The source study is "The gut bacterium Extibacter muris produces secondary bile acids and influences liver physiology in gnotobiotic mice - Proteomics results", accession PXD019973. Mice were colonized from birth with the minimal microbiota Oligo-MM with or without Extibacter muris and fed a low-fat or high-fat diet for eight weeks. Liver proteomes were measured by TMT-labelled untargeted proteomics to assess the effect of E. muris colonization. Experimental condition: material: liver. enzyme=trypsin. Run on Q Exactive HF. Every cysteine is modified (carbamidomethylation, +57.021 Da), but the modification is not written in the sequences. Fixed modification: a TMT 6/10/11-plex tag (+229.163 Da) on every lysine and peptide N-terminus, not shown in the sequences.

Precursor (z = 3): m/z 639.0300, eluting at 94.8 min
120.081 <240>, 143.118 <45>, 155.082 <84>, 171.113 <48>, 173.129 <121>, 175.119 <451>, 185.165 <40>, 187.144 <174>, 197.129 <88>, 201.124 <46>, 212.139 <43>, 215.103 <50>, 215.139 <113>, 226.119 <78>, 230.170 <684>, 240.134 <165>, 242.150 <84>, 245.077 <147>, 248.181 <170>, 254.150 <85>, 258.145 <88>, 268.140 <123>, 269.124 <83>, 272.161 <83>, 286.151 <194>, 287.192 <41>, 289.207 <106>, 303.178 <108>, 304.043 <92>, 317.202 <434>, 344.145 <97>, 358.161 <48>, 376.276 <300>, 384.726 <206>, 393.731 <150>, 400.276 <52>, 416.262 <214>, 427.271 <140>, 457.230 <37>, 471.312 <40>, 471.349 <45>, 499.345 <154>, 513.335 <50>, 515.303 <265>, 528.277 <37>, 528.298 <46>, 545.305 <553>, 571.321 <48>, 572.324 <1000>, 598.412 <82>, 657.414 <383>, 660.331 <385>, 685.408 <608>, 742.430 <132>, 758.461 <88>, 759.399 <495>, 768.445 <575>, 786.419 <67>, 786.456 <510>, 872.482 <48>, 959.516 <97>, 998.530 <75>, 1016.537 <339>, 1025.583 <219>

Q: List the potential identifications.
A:
  SPTGLTLGSLVDEIQR, firm

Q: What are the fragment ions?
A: 175.119 -> y1 | 303.178 -> y2 | 416.262 -> y3 | 545.305 -> y4 | 660.331 -> y5 | 759.399 -> y6 | 872.482 -> y7 | 959.516 -> y8 | 1016.537 -> y9 | 317.202 -> b1 | 515.303 -> b3 | 572.324 -> b4 | 685.408 -> b5 | 786.456 -> b6 | 286.151 -> y2-NH3 | 528.277 -> y4-NH3 | 998.530 -> y9-H2O | 768.445 -> b6-H2O | 1025.583 -> b9-H2O | 289.207 -> a1 | 657.414 -> a5 | 758.461 -> a6 | 143.118 -> internal-GL-CO | 171.113 -> internal-GL | 173.129 -> internal-SL-CO | 187.144 -> internal-LT-CO | 197.129 -> internal-LT-H2O | 201.124 -> internal-SL | 215.103 -> internal-VD | 215.139 -> internal-LT | 240.134 -> internal-LGS-H2O | 242.150 -> internal-IQ | 245.077 -> internal-DE | 254.150 -> internal-TGL-H2O | 258.145 -> internal-LGS | 272.161 -> internal-TGL | 344.145 -> internal-VDE | 358.161 -> internal-DEI | 457.230 -> internal-LVDE | 230.170 -> whole tag

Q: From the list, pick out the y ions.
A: y1, y2, y3, y4, y5, y6, y7, y8 and y9.

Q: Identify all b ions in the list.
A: b1, b3, b4, b5 and b6.

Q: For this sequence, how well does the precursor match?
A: We calculate m/z 639.0281, so the error is +3.0 ppm.

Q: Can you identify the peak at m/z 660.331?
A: The ion observed at m/z 660.331 is y5. It represents the last 5 residues (DEIQR), charge 1+.